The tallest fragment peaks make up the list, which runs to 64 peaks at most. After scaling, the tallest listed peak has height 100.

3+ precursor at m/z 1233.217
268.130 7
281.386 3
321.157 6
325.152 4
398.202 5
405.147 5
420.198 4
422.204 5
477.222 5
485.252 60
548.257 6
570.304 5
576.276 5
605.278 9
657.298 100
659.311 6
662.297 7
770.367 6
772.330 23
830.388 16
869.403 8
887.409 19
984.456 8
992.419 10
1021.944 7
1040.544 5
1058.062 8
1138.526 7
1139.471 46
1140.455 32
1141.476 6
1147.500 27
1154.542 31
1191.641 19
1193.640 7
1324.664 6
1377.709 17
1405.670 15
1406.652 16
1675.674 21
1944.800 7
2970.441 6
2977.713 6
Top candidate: GPQGHQGPAGPP(ox)GPPGPPGPP(ox)GVSGGGYDFGYDGDFYR (20%); else GPQGHQGPAGPPGPP(ox)GPPGPP(ox)GVSGGGYDFGYDGDFYR (10%); else other (70%)
Same sequence; the site is what is uncertain.
Fragment ions (top candidate): 268.130 [internal-GPP(ox)] | 321.157 [y2-NH3] | 325.152 [internal-GPP(ox)G] | 420.198 [internal-PQGH] | 422.204 [internal-P(ox)GPPG] | 477.222 [b5] | 485.252 [y3] | 548.257 [internal-PQGHQ] | 605.278 [b6] | 657.298 [y5] | 662.297 [b7] | 772.330 [y6] | 830.388 [b9] | 869.403 [b10-H2O] | 887.409 [b10] | 984.456 [b11] | 992.419 [y8] | 1139.471 [y9] | 1154.542 [b13] | 1405.670 [b16] | 1675.674 [y15] | 1944.800 [y18]

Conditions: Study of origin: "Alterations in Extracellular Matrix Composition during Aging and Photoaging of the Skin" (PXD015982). In terms of species, the sample is from Homo sapiens. Sample details: material: skin, hip; extract: insoluble ECM fraction (CNBr digest). Proteins were proteolysed with trypsin. Acquired on LTQ Orbitrap Velos with HCD.